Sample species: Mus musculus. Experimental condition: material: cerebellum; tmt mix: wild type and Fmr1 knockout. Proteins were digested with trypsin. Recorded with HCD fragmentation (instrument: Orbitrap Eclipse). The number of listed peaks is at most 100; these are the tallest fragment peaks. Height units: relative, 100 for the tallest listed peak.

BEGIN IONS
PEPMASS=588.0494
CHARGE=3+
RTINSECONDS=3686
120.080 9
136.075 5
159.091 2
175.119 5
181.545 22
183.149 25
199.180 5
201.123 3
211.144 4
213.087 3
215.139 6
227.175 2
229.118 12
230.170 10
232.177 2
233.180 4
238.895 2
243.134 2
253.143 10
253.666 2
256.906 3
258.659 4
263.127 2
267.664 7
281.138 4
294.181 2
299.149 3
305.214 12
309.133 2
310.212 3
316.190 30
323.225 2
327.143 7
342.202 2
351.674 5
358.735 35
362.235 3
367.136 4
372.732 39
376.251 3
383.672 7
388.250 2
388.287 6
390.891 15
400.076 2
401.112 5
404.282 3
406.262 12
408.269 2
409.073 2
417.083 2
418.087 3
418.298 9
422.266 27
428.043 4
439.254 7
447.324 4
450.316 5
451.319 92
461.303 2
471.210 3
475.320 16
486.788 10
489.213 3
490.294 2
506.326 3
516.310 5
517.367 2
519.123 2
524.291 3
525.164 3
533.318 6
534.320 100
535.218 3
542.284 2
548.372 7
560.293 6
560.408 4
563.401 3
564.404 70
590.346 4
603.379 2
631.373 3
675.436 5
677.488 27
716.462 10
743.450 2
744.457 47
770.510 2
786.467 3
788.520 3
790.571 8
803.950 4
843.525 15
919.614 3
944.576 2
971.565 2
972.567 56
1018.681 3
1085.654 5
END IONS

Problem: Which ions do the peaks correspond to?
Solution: 534.320 is b2, 451.319 is y1, 564.404 is y2, 972.567 is b6, 744.457 is b4, 677.488 is y3, 183.149 is internal-PI-CO, 843.525 is b5, 406.262 is b1, 229.118 is internal-VE, 305.214 is tag ion, 716.462 is a4, 790.571 is y4, 439.254 is internal-PIVE, 215.139 is internal-EI-CO, 199.180 is internal-IL-CO, 516.310 is b2-H2O, 1085.654 is b7, 211.144 is internal-PI, 919.614 is y5, 506.326 is a2, 631.373 is b3, 1018.681 is y6, 201.123 is internal-VE-CO, 310.212 is internal-PIV, 243.134 is internal-EI, 342.202 is internal-IVE, 227.175 is internal-IL, 944.576 is a6, 603.379 is a3

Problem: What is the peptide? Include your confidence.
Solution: (tmtpro)-TQPIVEILLK(tmtpro), 99%

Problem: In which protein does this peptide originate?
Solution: Calcium-binding protein 39-like (Cab39l, Q9DB16), residues 287 to 296.

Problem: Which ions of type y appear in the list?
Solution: y1, y2, y3, y4, y5 and y6.

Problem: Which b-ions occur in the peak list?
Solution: b1, b2, b3, b4, b5, b6 and b7.

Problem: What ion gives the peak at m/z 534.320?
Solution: m/z: 534.320 | Ion: b2 | Description: the first 2 residues (TQ), charge 1+